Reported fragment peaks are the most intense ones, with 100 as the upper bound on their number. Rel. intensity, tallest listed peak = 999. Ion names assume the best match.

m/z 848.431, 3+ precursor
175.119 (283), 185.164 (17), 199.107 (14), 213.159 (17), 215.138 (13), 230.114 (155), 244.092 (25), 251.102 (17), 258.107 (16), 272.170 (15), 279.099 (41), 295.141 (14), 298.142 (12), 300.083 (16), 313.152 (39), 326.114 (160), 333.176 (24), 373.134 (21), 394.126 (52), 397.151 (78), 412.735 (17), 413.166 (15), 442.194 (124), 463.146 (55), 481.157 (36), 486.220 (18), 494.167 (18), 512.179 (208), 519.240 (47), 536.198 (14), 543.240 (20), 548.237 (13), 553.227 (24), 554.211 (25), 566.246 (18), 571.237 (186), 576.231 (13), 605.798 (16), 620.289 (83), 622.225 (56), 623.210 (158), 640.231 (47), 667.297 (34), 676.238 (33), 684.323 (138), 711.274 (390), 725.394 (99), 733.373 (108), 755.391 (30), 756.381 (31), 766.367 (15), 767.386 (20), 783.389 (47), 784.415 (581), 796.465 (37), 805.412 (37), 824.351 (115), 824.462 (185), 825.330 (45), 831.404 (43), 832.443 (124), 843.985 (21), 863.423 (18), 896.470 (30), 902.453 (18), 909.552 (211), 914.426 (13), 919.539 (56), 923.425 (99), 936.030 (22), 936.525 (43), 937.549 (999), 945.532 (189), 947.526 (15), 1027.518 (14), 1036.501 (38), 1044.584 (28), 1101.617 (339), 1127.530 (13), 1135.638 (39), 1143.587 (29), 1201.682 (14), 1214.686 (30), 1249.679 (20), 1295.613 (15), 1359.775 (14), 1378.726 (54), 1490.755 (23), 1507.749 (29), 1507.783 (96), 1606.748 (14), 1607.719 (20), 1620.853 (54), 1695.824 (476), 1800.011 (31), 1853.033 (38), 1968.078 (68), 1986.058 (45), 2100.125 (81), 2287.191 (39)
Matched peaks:
b9	937.549
y6	711.274
y1	175.119
a9	909.552
y4	512.179
int PTNEE	571.237
b8	824.462
y2	326.114
y5-NH3	623.210
int PTNEEL	684.323
int PTNE	442.194
y7	824.351
b7	725.394
y8	923.425
b14	1507.783
y3	397.151
b9-H2O	919.539
y5-H2O	622.225
b13	1378.726
b15	1620.853
y5	640.231
b11	1135.638
int PTN	313.152
y9	1036.501
y22^3+	805.412
a8	796.465
int NE	244.092
b14-NH3	1490.755
int NEE	373.134
b12	1249.679
int NEEL	486.220
y4-H2O	494.167
b8^2+	412.735
int IV-CO	185.164
int IV	213.159
y14	1606.748
int PTN-H2O	295.141
int PT	199.107
b6-NH3^2+	298.142
Candidate: EGTRPAIVIPTNEELVIAQDAC(triox)R
Confidence: 90%
PTMs: trioxidation on C22
Chemical formula: C106H179N31O39S
Calculated monoisotopic mass: 2542.2697 Da
Matched intensity: 54%
Organism: Enterobacter cloacae

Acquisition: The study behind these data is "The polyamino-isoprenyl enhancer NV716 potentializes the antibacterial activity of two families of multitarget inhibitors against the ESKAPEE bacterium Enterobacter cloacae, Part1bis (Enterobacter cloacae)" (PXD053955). Source organism: Enterobacter cloacae. Conditions of this sample: strain: ATCC 23355; material: cell lysate; extract: streptavidin enrichment of click-labelled proteins. Proteins were proteolysed with trypsin. Source instrument: Q Exactive Plus. Note that fragments of known charge are reported as if singly charged.